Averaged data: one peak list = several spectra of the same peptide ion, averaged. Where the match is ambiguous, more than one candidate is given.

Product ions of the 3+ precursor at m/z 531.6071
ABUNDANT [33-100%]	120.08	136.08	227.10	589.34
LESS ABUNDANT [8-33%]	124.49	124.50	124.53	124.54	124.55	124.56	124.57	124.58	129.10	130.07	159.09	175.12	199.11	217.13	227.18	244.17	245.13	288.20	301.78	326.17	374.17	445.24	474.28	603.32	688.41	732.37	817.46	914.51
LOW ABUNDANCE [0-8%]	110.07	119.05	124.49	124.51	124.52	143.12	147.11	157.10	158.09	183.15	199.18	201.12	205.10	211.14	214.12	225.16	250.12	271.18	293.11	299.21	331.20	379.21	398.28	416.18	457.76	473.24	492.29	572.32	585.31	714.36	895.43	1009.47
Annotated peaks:
y1 +R: 175.12
y2 +L: 288.20
y3 +W: 474.28
y4 +E: 603.32
y5 +E: 732.37
y6 +Y: 895.43
y7 +N: 1009.47
b2 +VG: 157.10
y1-NH3: 158.09
y2-NH3: 271.18
y4-H2O: 585.31
y5-H2O: 714.36
a2: 129.10
int. GVG: 214.12
imm(Y): 136.08
imm(W): 159.09
Possible identities:
1. VGVGLGTNYEEWLR - confident, 99%
Modified residues: none; Elemental formula: C72H109N19O22; Intensity explained: 26%; Backbone bonds with an ion: 8 of 13; Residues whose order the peaks leave open: V1-G2, V3-T7

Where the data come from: Origin (species): Escherichia coli. Fragment ions were generated by HCD.